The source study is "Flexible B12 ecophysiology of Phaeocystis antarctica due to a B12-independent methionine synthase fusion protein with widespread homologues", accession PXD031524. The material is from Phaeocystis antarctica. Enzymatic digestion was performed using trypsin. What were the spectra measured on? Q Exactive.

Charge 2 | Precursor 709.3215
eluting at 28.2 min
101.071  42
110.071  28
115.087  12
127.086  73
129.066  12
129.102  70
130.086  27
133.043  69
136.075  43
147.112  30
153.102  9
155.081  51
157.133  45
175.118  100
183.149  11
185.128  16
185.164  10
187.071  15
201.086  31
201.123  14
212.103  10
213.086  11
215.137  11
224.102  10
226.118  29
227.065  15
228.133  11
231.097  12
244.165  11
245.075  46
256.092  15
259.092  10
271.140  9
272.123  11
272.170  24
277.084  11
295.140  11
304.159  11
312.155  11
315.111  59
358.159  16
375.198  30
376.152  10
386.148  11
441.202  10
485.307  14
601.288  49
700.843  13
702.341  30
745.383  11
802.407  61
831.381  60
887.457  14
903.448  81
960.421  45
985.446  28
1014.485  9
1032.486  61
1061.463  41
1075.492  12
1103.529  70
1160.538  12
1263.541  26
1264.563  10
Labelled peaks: y1 at 175.118, y2 at 304.159, y6 at 745.383, y7 at 802.407, y8 at 903.448, y9 at 1032.486, y10 at 1103.529, b2 at 155.081, b3 at 315.111, b4 at 386.148, y9-H2O at 1014.485, a2 at 127.086, imm Q at 101.071, imm C(cam) at 133.043
Candidate: GPC(cam)AETGEQALER, probability 0.99
Modifications: carbamidomethylation on C3; Precursor mass error: -1.3 ppm; Bond coverage: 8 of 12; Taxon: Phaeocystis antarctica; Measured neutral mass: 1416.628 Da
Likely interfering peptide: EDLTEETPEAER/2 at m/z 709.82, with b2 at 245.075, b3 at 358.159, y3 at 375.198, y5 at 601.288, y6 at 702.341, y7 at 831.381, y8 at 960.421